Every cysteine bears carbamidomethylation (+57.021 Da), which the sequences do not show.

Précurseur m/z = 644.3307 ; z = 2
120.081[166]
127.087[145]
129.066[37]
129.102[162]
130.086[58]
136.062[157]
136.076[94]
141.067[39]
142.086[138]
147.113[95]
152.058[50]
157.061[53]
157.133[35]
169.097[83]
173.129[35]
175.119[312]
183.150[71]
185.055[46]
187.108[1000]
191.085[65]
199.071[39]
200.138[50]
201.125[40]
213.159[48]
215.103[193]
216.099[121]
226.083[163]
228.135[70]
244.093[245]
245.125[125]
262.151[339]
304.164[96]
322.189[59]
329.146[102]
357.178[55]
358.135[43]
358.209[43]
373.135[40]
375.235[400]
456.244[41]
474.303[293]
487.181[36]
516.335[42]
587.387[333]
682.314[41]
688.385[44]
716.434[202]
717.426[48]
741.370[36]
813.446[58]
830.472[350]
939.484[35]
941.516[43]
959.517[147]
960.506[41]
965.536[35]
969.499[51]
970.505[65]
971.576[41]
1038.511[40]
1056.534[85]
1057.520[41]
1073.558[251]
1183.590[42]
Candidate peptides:
  DVNENELVISR, high
Formula: C53H90N16O21; Monoisotopic mass: 1286.6466 Da; Precursor mass error: +0.2 ppm; Explained intensity: 68%; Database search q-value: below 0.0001; Source protein: Bifunctional protein GlmU (glmU, B4F0E9); Protein positions: 430-440; Species: Proteus mirabilis; Neutral mass: 1286.647 Da; Residues whose order the peaks leave open: D1-V2
Fragment annotation: 175.119 -> y1; 262.151 -> y2; 375.235 -> y3; 474.303 -> y4; 587.387 -> y5; 716.434 -> y6; 830.472 -> y7; 959.517 -> y8; 1073.558 -> y9; 215.103 -> b2; 329.146 -> b3; 245.125 -> y2-NH3; 358.209 -> y3-NH3; 813.446 -> y7-NH3; 1056.534 -> y9-NH3; 187.108 -> a2; 173.129 -> internal IS-CO; 201.125 -> internal IS; 213.159 -> internal LV; 216.099 -> internal NE-CO; 226.083 -> internal NE-H2O; 244.093 -> internal NE; 357.178 -> internal NEL; 358.135 -> internal NEN; 373.135 -> internal ENE; 456.244 -> internal NELV; 487.181 -> internal NENE

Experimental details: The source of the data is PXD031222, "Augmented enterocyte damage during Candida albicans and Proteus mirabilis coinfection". Species in the dataset: Candida albicans and Proteus mirabilis HI4320. The sample: strain: HI4320; medium: KBM cell culture medium; treatment: none (unconditioned medium); time: 5 h. Digestion was done with trypsin. MS instrument: Q Exactive HF.